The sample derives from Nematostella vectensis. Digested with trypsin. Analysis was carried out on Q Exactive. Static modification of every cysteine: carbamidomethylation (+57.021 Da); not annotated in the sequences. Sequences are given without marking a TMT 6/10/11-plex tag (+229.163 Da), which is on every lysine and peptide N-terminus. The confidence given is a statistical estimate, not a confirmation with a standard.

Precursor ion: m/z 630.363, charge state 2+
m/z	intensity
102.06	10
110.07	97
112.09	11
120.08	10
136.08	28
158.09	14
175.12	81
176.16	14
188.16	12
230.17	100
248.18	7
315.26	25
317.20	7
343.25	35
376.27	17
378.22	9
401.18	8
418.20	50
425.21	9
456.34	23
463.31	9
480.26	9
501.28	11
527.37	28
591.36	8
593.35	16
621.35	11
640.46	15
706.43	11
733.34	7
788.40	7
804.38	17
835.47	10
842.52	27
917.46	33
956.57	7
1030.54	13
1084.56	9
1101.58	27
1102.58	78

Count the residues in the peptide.
Number of residues: 9.

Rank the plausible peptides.
IIALSDNER - 0.99

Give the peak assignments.
- y1 +R, 175.12
- y3 +NE, 418.20
- y6 +LSD, 733.34
- y7 +A, 804.38
- y8 +I, 917.46
- b1 +I, 343.25
- b2 +I, 456.34
- b3 +A, 527.37
- b4 +L, 640.46
- b6 +SD, 842.52
- b7 +N, 956.57
- y1-NH3, 158.09
- y3-NH3, 401.18
- a1, 315.26
- p-H2O++, 621.35
- imm. E, 102.06
- imm. R-NH3, 112.09
- intact tag, 230.17